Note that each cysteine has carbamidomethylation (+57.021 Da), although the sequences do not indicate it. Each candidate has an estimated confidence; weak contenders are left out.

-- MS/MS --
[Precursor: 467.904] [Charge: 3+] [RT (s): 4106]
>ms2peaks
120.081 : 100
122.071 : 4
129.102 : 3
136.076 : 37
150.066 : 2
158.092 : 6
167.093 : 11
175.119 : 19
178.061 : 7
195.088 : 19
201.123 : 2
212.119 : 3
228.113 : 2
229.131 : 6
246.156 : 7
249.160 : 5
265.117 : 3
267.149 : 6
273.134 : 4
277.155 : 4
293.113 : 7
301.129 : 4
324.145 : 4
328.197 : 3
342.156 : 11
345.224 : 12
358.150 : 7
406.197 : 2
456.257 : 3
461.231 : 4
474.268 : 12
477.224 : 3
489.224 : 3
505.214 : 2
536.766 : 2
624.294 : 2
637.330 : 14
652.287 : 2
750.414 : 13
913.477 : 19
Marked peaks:
m/z 175.12: y1 +R
m/z 246.16: y2 +A
m/z 345.22: y3 +V
m/z 474.27: y4 +E
m/z 637.33: y5 +Y
m/z 750.41: y6 +L
m/z 913.48: y7 +Y
m/z 489.22: b4
m/z 652.29: b5 +Y
m/z 158.09: y1-NH3
m/z 229.13: y2-NH3
m/z 328.20: y3-NH3
m/z 456.26: y4-H2O
m/z 267.15: a2
m/z 461.23: a4
m/z 624.29: a5
m/z 167.09: internal GH-CO
m/z 195.09: internal GH
m/z 249.16: internal YL-CO
m/z 265.12: internal YE-CO
m/z 273.13: internal HY-CO
m/z 277.16: internal YL
m/z 293.11: internal YE
m/z 301.13: internal HY
m/z 342.16: internal FGH
m/z 358.15: internal GHY
m/z 406.20: internal LYE
m/z 120.08: Imm-F
m/z 136.08: Imm-Y
Match: FFGHYLYEVAR
Certainty: almost certain
Next best: -
Modifications: none
Molecular formula: C69H92N16O16
Share of listed intensity explained: 91%
Backbone bonds with an ion: 7 of 10
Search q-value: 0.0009
Precursor neutral mass: 1400.690 Da
Peptide ends: one end was not made by the enzyme

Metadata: Digest: trypsin. Acquired on Q Exactive.